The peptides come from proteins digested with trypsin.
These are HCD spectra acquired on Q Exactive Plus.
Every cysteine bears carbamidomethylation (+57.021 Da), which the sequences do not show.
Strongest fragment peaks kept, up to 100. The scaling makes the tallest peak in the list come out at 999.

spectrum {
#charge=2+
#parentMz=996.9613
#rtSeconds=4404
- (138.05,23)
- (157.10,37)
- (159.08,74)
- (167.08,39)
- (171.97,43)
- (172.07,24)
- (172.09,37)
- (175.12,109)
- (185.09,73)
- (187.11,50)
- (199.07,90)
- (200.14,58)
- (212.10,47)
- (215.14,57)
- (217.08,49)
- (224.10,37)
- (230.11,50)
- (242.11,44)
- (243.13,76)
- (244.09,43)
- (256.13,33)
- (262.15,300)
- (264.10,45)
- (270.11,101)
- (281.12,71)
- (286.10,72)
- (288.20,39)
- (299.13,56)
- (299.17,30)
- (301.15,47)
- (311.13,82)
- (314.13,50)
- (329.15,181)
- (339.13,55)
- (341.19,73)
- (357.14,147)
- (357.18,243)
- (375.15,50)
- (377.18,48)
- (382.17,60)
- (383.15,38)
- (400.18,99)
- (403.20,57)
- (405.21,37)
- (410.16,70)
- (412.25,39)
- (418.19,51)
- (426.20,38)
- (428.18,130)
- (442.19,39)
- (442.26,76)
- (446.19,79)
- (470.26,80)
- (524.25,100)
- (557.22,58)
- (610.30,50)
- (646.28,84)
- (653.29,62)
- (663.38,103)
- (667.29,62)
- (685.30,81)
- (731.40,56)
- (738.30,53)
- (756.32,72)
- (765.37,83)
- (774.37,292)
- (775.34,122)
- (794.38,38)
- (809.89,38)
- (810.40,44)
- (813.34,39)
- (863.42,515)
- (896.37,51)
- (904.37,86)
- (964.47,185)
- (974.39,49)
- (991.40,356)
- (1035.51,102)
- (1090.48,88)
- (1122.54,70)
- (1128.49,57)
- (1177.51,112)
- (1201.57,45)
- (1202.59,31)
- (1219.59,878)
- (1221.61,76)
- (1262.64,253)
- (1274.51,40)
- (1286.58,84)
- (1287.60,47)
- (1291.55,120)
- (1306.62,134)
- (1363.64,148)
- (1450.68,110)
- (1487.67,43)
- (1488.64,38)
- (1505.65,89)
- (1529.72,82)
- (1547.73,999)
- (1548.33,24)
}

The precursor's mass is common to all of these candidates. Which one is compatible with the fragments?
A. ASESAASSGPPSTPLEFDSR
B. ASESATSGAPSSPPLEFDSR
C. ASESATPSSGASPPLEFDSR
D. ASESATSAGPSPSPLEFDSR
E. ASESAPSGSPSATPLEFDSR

The answer is E. b and y ion matches: 13 for A, 12 for B, 12 for C, 12 for D and 20 for E.

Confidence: 99%
Labelled peaks: y15 1547.73, y11 1219.59, y7 863.42, y2 262.15, y15^2 774.37, internal PSAT 357.18, y8 964.47, internal PSGS 329.15, y13 1363.64, b4-H2O 357.14, y12 1306.62, b5-H2O 428.18, y14 1450.68, y1 175.12, y9 1035.51, b3-H2O 270.11, y4 524.25, internal SE-H2O 199.07, y15-H2O^2 765.37, y15-H2O 1529.72, b5 446.19, internal LE 243.13, b2 159.08, internal PS 185.09, b9-H2O 756.32, y10 1122.54, y5 653.29, internal LE-CO 215.14, a5 418.19, y11^2 610.30, b4 375.15, internal SE 217.08, y3 377.18, y11-H2O 1201.57, internal PSG 242.11, internal PS-H2O 167.08, y16^2 809.89, internal PSGSP 426.20, internal PSG-H2O 224.10, internal PS-CO 157.10, internal SAP 256.13